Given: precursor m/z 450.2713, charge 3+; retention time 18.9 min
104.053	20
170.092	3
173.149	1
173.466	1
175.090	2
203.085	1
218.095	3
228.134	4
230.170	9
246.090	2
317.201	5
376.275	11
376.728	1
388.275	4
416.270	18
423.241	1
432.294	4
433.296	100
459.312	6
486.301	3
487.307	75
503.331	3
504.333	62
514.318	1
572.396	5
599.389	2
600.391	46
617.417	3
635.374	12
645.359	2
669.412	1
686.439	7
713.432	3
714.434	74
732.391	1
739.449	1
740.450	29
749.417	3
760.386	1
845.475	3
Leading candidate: [+229.1629]-SVAINMAGK[+229.1629] [confident]
Elemental formula: C53[13C]8H107N13[15N]2O16S
Calculated monoisotopic mass: 1347.7950 Da
Matched intensity: 89%
Backbone bonds with an ion: 8 of 8
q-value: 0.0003
Measured neutral mass: 1347.792 Da
Stretches of unproven order: none
Marked peaks:
M immonium: 104.053
MA-CO internal: 175.090
MA internal: 203.085
NM-CO internal: 218.095
IN internal: 228.134
intact tag: 230.170
NM internal: 246.090
b1: 317.201
y1: 376.275
a2: 388.275
b2: 416.270
y6-NH3²⁺: 423.241
y2: 433.296
a3: 459.312
b3: 487.307
y3: 504.333
a4: 572.396
b4: 600.391
y4: 635.374
a5: 686.439
b5: 714.434
y5-NH3: 732.391
y5: 749.417
b6: 845.475

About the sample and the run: Material from Thermochaetoides thermophila was analysed. Sample conditions: strain: CGMCC 3.17990; material: mycelium; medium: CCM medium; time: 3 days growth; temperature: 30, 50 and 55 °C mixed in one TMT set; fraction: 4. Digestion enzyme: trypsin. MS/MS on Q Exactive Plus, fragmentation by HCD.